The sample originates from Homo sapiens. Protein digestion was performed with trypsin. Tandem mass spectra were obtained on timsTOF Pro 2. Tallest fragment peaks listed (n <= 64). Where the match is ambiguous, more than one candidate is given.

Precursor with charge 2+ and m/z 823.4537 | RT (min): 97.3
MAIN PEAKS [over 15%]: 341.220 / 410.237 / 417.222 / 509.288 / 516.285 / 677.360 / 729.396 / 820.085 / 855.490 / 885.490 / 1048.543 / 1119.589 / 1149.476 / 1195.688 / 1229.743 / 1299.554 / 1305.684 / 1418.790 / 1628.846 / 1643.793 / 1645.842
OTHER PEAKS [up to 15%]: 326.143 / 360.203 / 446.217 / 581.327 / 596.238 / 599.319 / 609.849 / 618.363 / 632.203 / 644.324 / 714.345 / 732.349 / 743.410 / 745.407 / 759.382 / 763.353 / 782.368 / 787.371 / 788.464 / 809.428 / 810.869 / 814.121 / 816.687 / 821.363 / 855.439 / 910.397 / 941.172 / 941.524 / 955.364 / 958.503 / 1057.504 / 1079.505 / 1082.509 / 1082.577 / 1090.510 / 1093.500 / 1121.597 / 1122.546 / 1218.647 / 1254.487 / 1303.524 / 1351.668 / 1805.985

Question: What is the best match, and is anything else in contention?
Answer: NLLSVAYK[Formyl]NVVGGQR
How sure: highly likely, 90%

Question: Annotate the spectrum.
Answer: 341.220 -> b3 | 360.203 -> y3 | 410.237 -> b4-18 | 417.222 -> y4 | 516.285 -> y5 | 581.327 -> b6-17 | 729.396 -> y7 | 743.410 -> b7-18 | 885.490 -> y8 | 1048.543 -> y9 | 1119.589 -> y10 | 1218.647 -> y11 | 1305.684 -> y12 | 1418.790 -> y13

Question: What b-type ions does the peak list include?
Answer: b3.

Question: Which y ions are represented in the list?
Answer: y3, y4, y5, y7, y8, y9, y10, y11, y12 and y13.

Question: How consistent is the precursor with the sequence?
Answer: The calculated m/z comes out at 823.4547, for an error of -1.2 ppm.

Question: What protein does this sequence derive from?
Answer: 14-3-3 protein sigma (SFN, P31947), residues 42 to 56.